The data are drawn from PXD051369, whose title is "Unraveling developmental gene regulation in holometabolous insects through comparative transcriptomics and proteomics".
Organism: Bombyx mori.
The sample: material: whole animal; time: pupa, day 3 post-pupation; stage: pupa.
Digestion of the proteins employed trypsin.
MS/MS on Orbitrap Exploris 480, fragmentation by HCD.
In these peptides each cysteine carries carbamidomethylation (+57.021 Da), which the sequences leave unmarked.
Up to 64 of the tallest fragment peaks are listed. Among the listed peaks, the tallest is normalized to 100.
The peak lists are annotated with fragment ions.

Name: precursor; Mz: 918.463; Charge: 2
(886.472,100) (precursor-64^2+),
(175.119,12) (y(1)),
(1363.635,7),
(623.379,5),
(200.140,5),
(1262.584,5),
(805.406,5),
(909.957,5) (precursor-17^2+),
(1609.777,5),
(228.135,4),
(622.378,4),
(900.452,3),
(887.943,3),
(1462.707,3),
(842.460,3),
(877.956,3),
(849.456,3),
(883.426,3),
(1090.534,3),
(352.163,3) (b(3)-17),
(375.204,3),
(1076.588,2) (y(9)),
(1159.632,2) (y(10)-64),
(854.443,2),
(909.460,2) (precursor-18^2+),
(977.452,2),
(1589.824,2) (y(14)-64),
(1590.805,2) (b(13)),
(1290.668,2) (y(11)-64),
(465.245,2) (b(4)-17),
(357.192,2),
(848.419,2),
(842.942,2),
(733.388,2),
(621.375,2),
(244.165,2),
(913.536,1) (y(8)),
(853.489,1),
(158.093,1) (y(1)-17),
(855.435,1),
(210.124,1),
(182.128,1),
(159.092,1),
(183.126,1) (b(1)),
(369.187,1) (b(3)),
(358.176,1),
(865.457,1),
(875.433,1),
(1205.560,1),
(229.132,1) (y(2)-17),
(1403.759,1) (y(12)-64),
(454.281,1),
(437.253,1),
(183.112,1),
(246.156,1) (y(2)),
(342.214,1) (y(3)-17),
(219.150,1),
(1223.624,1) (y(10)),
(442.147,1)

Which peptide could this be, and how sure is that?
#1 [+26.0157]-RGEIMM[+15.9949]YANQQLLAR, high

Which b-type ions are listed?
b1, b3 and b13.